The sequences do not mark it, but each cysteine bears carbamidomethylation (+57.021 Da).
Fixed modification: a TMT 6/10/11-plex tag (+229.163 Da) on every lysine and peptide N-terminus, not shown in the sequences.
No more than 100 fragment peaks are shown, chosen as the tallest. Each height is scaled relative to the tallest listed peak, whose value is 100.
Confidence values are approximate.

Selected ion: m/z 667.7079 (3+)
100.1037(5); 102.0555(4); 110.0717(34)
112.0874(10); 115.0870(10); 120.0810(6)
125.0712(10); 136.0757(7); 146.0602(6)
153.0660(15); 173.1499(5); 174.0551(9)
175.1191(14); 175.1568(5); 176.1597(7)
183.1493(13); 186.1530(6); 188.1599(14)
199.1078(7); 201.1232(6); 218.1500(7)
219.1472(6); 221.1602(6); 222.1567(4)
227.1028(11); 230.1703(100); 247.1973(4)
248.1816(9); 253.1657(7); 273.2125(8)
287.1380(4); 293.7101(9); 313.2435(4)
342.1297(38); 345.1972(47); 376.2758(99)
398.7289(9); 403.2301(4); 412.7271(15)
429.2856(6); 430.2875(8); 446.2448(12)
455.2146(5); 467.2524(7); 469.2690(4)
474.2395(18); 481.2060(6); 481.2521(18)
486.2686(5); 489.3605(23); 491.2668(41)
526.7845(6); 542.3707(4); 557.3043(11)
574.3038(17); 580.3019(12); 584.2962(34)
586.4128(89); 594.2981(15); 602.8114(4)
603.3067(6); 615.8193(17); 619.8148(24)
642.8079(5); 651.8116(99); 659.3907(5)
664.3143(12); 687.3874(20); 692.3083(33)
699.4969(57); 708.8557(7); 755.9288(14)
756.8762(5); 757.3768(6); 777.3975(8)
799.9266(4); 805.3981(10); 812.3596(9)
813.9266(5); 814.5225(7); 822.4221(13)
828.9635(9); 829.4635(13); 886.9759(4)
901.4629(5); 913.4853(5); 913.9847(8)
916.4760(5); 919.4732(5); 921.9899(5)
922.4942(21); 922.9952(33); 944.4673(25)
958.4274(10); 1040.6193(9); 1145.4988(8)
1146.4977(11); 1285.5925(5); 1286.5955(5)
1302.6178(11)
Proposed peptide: DEW(+31.99)LRPEDLPIK (fairly confident, 90%)
PTMs: dioxidation on W3
Theoretical neutral mass: 2000.0984 Da
Precursor error: +1.7 ppm
Intensity explained: 56%
Cleavages seen: 10 of 11
Taxon: Mus musculus
Ion assignments: 230.1703 intact tag; 651.8116 b8++; 376.2758 y1; 586.4128 y3; 699.4969 y4; 345.1972 b1; 342.1297 internal PED; 692.3083 b3; 944.4673 b5-NH3; 489.3605 y2; 481.2521 b5++; 474.2395 b2; 594.2981 b7++; 755.9288 y10-NH3++; 829.4635 y11++ M+1; 446.2448 a2; 664.3143 a3; 1302.6178 b8; 227.1028 internal PE; 805.3981 b4; 112.0874 imm R-NH3; 293.7101 y3++; 1040.6193 y7; 828.9635 y11++; 777.3975 a4; 814.5225 y5; 199.1078 internal PE-CO; 757.3768 b10++ M+1; 756.8762 b10++; 642.8079 b8-H2O++; 1286.5955 b8-NH3 M+1; 455.2146 internal PEDL; 1285.5925 b8-NH3; 102.0555 imm E

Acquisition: Species of origin: Mus musculus. The sample: strain: C57BL/6 background; material: tibialis anterior muscle; health: mixed: healthy and Duchenne muscular dystrophy models; time: 16 weeks of age; multiplexed genotypes: wild type, mdx, mdx52 (3 mice each); fraction: IEF fraction 31. Protease used: trypsin. Data were collected with HCD fragmentation on Q Exactive.